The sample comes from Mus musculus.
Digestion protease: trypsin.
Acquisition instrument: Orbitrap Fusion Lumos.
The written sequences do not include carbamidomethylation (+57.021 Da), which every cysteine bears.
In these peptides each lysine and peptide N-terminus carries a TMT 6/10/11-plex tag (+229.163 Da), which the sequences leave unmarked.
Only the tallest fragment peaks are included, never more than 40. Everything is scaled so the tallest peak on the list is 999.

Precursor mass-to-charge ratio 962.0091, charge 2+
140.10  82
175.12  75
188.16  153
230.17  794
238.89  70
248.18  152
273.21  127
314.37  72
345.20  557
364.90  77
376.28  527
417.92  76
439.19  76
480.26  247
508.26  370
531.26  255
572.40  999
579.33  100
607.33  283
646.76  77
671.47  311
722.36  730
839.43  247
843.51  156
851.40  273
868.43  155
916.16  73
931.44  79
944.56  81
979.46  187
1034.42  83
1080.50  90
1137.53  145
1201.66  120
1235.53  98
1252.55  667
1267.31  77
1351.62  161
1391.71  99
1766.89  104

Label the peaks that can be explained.
376.28 -> y1 +K, 572.40 -> y3 +PV, 671.47 -> y4 +V, 843.51 -> y6 +GD, 944.56 -> y7 +T, 1201.66 -> y9 +EQ, 345.20 -> b1 +D, 508.26 -> b2 +Y, 607.33 -> b3 +V, 722.36 -> b4 +D, 851.40 -> b5 +E, 979.46 -> b6 +Q, 1080.50 -> b7 +T, 1137.53 -> b8 +G, 1252.55 -> b9 +D, 1351.62 -> b10 +V, 1235.53 -> b9-NH3, 480.26 -> a2, 579.33 -> a3, 230.17 -> cleaved tag

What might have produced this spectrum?
#1 DYVDEQTGDVPVK (confident, 99%)

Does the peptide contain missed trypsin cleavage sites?
Zero missed sites.